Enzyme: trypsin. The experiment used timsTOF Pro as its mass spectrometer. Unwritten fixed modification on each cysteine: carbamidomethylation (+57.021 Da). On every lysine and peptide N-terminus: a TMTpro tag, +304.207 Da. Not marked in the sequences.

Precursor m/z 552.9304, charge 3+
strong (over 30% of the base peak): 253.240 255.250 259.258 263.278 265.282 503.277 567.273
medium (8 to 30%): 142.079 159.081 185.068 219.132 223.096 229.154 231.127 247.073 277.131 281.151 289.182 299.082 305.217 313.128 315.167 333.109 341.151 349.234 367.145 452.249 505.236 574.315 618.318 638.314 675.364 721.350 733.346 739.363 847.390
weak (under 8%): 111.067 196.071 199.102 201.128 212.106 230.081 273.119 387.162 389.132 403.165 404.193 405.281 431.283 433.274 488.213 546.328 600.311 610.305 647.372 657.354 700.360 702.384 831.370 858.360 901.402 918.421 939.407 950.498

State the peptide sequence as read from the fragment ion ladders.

The precursor at m/z 552.9304, charge 3+, has a neutral mass of 1655.769 Da.

y series, read from the C-terminus, starting from water plus a proton (19.018):
y? 404.193: +385.175 = a stretch of undetermined residues
y? 505.236: +101.043 = T
y? 618.318: +113.082 = L/I
y? 733.346: +115.028 = D
y? 847.390: +114.044 = N
y? 918.421: +71.031 = A
From the final y ion to the full peptide (MH+): 738.36 = a stretch of undetermined residues

b series (read from the N-terminus; start 1.007, a proton):
b1 452.249: +451.242 = M(+15.99) with the terminal +304.21
b2 567.273: +115.024 = D
b3 638.314: +71.041 = A
b4 739.363: +101.049 = T

Reading, N- to C-terminus: M(ox)DATANDLT[385.175 Da] (unresolved stretches are given as masses). Each L may be isoleucine.

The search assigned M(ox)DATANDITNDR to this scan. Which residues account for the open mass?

385.175 = NDR (calculated 385.171)
The peptide's calculated mass is 1655.775 Da.

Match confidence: 99%
Peak labels: 567.273 -> b2, 503.277 -> b2-CH4SO, 505.236 -> y4, 618.318 -> y5, 847.390 -> y7, 452.249 -> b1, 733.346 -> y6, 574.315 -> b3-CH4SO, 638.314 -> b3, 721.350 -> b4-H2O, 675.364 -> b4-CH4SO, 739.363 -> b4, 918.421 -> y8, 901.402 -> y8-NH3, 488.213 -> y4-NH3, 404.193 -> y3, 387.162 -> y3-NH3, 600.311 -> y5-H2O, 273.119 -> y2-NH3